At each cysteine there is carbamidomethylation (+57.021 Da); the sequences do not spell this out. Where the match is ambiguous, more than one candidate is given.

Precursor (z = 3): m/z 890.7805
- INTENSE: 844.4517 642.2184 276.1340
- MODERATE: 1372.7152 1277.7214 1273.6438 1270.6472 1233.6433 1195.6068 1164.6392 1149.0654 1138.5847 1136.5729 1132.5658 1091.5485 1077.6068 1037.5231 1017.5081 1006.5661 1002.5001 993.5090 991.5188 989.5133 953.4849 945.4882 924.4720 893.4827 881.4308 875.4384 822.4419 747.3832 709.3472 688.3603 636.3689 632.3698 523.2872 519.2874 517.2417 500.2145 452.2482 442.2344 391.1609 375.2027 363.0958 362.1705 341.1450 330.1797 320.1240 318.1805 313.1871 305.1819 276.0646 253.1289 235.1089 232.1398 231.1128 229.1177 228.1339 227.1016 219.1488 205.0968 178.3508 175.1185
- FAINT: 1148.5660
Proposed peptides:
  GAFVDFGAFTDGLVHVSQLSDNFVK (fairly high)
Modified residues: none
Share of listed intensity explained: 19%
Bonds covered: 10 of 24
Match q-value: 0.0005
Termini: one end was not made by the enzyme
Ion assignments: 276.1340 [b3]; 1273.6438 [y11]; 1037.5231 [y9]; 822.4419 [y7]; 1017.5081 [y19++]; 1149.0654 [y21++ iso1]; 1136.5729 [y10]; 953.4849 [y17++]; 1372.7152 [y12]; 709.3472 [y6]; 375.2027 [b4]; 1148.5660 [y21++]

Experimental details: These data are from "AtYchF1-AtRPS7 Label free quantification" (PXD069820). Taxonomy: Arabidopsis thaliana. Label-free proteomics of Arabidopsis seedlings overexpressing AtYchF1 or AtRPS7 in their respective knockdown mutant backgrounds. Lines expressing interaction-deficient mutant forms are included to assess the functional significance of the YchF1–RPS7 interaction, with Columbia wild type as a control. Total protein from 11-day-old whole seedlings, chloroform-methanol precipitation, urea lysis, DTT/iodoacetamide, overnight tryptic digestion, C18 desalting; label-free LC-MS/MS on an Orbitrap Fusion Lumos. Conditions of this sample: material: whole seedlings; time: 11 days old. Digestion: trypsin. The instrument was Orbitrap Fusion Lumos, and the fragmentation method was HCD.